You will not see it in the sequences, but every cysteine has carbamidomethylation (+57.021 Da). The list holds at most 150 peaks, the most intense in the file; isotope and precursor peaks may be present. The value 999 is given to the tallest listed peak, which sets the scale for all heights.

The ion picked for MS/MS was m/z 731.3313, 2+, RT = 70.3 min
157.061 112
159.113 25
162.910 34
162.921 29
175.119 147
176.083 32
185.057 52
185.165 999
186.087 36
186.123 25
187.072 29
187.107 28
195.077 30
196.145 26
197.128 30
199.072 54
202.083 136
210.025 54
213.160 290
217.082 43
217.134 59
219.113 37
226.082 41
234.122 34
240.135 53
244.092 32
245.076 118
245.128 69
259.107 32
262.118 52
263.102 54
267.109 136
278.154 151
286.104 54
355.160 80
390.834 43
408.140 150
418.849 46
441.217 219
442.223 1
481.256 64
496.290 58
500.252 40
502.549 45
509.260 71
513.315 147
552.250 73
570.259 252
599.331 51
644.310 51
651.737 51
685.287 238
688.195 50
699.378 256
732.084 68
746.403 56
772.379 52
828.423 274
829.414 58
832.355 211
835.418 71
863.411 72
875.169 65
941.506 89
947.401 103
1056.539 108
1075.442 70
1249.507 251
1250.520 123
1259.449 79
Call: LVSSENFDEYMK
Chance of being right: 99%
Chemical formula: C64H96N14O23S
Monoisotopic mass: 1460.6493 Da
Precursor error: -0.9 ppm
Cleavages seen: 7 of 11
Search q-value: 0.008
Measured neutral mass: 1460.648 Da
Stretches of unproven order: L1-V2, E5-N6, M11-K12
Peak identities:
y2 +MK	278.154
y3 +Y	441.217
y4 +E	570.259
y5 +D	685.287
y6 +F	832.355
y8 +EN	1075.442
y10 +SS	1249.507
b2 +LV	213.160
y4-H2O	552.250
a2	185.165
internal VS-CO	159.113
internal VS	187.107
internal SE-H2O	199.072
internal SE	217.082
internal EN-H2O	226.082
internal NF-CO	234.122
internal EN	244.092
internal DE	245.076
internal NF	262.118
internal FD	263.102
internal DEY	408.140
y3 13C	442.223
y10 13C	1250.520

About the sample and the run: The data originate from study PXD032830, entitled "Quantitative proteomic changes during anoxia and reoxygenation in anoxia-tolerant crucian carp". Experimental condition: organism: Carassius carassius. The protein sample was treated with trypsin for digestion. The instrument in this experiment was Q Exactive.